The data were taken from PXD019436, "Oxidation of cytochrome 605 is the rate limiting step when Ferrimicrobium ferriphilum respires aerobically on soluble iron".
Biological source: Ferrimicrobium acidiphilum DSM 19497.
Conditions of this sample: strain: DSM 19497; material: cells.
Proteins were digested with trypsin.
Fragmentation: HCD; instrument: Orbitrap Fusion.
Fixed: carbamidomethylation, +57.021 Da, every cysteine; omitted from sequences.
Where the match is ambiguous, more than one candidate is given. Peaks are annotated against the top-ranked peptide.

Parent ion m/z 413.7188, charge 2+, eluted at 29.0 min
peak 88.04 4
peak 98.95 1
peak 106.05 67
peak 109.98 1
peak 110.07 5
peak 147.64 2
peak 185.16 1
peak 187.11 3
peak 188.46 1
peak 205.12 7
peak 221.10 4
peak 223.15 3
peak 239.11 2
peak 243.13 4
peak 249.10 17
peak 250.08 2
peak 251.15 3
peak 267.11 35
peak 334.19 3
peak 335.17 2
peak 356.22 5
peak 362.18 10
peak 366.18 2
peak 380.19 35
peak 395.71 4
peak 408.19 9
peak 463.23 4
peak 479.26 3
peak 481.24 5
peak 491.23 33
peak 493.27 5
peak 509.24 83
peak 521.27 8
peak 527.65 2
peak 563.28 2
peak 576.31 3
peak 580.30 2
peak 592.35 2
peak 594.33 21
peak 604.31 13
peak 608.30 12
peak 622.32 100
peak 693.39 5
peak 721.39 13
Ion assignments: y1-H2O (88.04); y1 (106.05); H immonium (110.07); y2-H2O (187.11); y2 (205.12); int HI-CO (223.15); a2 (239.11); int IQ(deam) (243.13); b2-H2O (249.10); int HI (251.15); b2 (267.11); int IQ(deam)L (356.22); b3-H2O (362.18); b3 (380.19); a4 (481.24); b4-H2O (491.23); int HIQ(deam)L (493.27); b4 (509.24); a5 (594.33); b5-H2O (604.31); b5 (622.32); a6 (693.39); b6 (721.39)
Proposed sequence: EHIQ(deam)LVS (firm, 99%)
Modified residues: deamidation on Q4; Elemental formula: C36H59N9O13; Precursor mass error: -0.2 ppm; Explained intensity: 87%; Backbone bonds with an ion: 5 of 6; From protein: Small metal-binding protein (FEAC_24700, A0A0D8FU51); Location: 52-58; Organism: Ferrimicrobium acidiphilum; Precursor neutral mass: 825.423 Da